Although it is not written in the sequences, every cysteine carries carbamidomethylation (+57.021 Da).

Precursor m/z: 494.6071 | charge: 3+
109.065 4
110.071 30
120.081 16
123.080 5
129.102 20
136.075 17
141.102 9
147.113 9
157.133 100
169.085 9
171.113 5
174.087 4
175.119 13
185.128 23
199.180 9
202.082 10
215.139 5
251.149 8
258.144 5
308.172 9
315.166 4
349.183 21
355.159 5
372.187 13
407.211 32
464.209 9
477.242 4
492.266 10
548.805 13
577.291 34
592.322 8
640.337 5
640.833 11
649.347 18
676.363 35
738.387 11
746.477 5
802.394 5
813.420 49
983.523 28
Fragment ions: H immonium at 110.07; a2+ at 157.13; internal LG at 171.11; internal NS-CO at 174.09; y1+ at 175.12; b2+ at 185.13; internal NS at 202.08; internal IH at 251.15; internal SLG at 258.14; internal GIH at 308.17; internal INS at 315.17; y3+ at 349.18; internal NSLG at 372.19; y7++ at 407.21; y4+ at 464.21; y9++ at 492.27; y10++ at 548.81; y5+ at 577.29; y11++ at 592.32; y12-H2O++ at 640.34; y12-NH3++ at 640.83; y12++ at 649.35; y6+ at 676.36; y7+ at 813.42; y9+ at 983.52
Putative peptide: AINSLGIHVLDSSR
Match probability: 0.99
Other contenders: nothing close
Chemical formula: C63H108N20O21; Explained intensity: 79%; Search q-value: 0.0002; Measured neutral mass: 1480.799 Da

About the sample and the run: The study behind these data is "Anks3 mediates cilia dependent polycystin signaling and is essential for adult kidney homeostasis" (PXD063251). Organism(s): Mus musculus. Recorded for this sample: strain: Pkd1 flox/flox; Pax8rtTA; TetOCre; material: primary kidney cell culture; extract: anti-Anks3 immunoprecipitate, 75 kDa gel band. The protease used was trypsin. Instrument: Q Exactive Plus.